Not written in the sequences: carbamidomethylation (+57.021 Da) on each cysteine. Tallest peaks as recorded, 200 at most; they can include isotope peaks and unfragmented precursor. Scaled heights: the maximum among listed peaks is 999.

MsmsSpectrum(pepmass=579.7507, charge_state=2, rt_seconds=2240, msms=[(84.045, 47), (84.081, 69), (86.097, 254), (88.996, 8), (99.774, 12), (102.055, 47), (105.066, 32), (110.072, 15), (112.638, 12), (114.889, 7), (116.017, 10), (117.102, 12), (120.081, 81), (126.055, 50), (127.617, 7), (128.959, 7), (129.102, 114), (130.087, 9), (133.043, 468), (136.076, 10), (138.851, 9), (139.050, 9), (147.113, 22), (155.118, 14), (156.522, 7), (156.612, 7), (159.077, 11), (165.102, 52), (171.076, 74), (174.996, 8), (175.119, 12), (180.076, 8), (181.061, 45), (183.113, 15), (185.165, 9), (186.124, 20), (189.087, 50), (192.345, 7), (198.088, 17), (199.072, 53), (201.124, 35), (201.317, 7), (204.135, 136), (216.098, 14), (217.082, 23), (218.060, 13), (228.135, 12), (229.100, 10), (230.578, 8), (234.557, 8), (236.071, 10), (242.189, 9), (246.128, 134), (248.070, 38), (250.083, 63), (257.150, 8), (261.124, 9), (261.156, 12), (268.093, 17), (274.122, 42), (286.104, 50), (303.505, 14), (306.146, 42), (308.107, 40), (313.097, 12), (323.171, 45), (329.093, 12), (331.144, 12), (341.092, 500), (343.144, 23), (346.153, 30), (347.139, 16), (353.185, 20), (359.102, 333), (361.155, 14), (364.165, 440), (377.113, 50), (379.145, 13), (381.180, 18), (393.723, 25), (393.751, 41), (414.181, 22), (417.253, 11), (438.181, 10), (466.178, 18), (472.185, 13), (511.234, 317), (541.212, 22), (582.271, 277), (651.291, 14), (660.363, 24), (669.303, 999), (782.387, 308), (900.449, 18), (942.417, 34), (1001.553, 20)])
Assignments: 147.11 y1 +K, 204.14 y2 +G, 364.17 y3 +C, 511.23 y4 +F, 582.27 y5 +A, 669.30 y6 +S, 782.39 y7 +L, 942.42 y8 +C, 217.08 b2 +ES, 377.11 b3 +C, 129.10 y1-H2O, 130.09 y1-NH3, 186.12 y2-H2O, 346.15 y3-H2O, 347.14 y3-NH3, 651.29 y6-H2O, 199.07 b2-H2O, 359.10 b3-H2O, 472.19 b4-H2O, 102.06 a1, 189.09 a2, 159.08 int. SA, 183.11 int. LS-H2O, 201.12 int. LS, 218.06 int. CG, 246.13 int. CL-CO, 248.07 int. SC, 274.12 int. CL, 306.15 int. SAF, 308.11 int. FC, 343.14 int. SCL-H2O, 361.16 int. SCL, 379.15 int. AFC, 466.18 int. SAFC, 84.05 Imm-E-H2O, 84.08 Imm-K-NH3, 86.10 Imm-L/I, 120.08 Imm-F, 133.04 Imm-C(cam)
Putative peptide: ESCLSAFCGK (99%)
Monoisotopic mass: 1157.4845 Da; Precursor error: +2.0 ppm; Cleavages seen: 8 of 9; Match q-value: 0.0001; Species: Schistosoma mansoni; Observed mass: 1157.487 Da; Order not shown by the fragments: E1-S2

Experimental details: Biological source: Schistosoma mansoni. The sample: material: esophageal fragment; time: adult, 45 days after mouse infection. The digest was prepared with trypsin.